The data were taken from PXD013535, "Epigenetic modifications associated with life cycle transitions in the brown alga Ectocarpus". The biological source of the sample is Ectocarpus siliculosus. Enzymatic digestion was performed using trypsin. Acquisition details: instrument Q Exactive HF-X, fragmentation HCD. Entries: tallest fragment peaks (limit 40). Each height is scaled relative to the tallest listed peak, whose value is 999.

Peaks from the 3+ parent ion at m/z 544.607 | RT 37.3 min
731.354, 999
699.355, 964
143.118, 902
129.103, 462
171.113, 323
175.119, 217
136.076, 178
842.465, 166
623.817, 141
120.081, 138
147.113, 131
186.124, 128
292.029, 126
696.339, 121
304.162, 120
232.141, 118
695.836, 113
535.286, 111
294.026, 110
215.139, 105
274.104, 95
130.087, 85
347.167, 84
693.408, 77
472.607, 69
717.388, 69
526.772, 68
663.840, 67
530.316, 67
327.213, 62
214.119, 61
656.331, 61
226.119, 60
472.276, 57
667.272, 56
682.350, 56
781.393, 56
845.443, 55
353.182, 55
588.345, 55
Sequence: AVAVRPEELSM(+15.99)EER, highly likely, 90%
Modified residues: oxidation on M11
Theoretical neutral mass: 1630.7985 Da
Intensity explained: 56%
Backbone bonds with an ion: 5 of 13
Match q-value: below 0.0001
Protein match: N/a (1433:2, D7G305)
Protein positions: 7-20
Precursor neutral mass: 1630.799 Da
Interpreted peaks: [(143.118, "a2"), (171.113, "b2"), (175.119, "y1"), (304.162, "y2"), (327.213, "internal AVR"), (663.840, "y11-CH4SO^2"), (667.272, "y5"), (695.836, "y11^2"), (696.339, "y11^2 M+1"), (699.355, "y12-CH4SO^2"), (731.354, "y12^2")]